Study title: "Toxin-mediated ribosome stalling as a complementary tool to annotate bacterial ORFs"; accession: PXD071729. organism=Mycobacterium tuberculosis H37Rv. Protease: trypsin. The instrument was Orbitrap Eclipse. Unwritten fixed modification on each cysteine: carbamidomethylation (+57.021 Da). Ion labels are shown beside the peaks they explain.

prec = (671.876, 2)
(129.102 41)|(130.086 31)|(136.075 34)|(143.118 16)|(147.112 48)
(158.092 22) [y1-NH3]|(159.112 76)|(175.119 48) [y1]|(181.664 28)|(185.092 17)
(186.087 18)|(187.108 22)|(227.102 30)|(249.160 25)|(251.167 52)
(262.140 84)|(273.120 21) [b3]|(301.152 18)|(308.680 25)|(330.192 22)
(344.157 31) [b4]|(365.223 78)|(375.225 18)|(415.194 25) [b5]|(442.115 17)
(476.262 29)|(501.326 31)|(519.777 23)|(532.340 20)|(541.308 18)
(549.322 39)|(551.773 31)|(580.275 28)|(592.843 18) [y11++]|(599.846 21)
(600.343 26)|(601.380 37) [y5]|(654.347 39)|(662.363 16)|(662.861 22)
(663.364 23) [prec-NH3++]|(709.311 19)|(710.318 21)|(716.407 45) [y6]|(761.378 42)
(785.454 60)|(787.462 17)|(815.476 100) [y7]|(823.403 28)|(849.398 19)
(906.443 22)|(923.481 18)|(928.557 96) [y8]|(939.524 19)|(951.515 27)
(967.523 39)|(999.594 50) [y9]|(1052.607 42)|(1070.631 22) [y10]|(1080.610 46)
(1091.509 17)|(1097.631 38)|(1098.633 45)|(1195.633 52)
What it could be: {"SANAAIVDAINKR": "99%"}
Chemical formula: C56H99N19O19
Theoretical neutral mass: 1341.7365 Da
Intensity explained: 25%
Cleavages seen: 8 of 12
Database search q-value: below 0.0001
Organism: Mycobacterium tuberculosis
Observed mass: 1341.737 Da
Residues the ladder does not order: S1-A2, A9-K12